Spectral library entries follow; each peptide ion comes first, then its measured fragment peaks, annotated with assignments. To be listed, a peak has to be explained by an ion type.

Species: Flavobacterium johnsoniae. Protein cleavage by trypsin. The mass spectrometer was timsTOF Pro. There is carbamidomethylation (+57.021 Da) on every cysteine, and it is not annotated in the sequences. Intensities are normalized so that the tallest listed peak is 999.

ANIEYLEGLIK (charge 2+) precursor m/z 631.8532
400.22 41 "a4"
411.18 132 "b4-NH3"
428.21 41 "b4"
430.30 79 "y4"
559.34 95 "y5"
672.43 435 "y6"
835.49 978 "y7"
946.51 73 "y8-H2O"
964.53 999 "y8"
1077.62 240 "y9"
1098.59 51 "b10-H2O"
Estimated probability: 0.99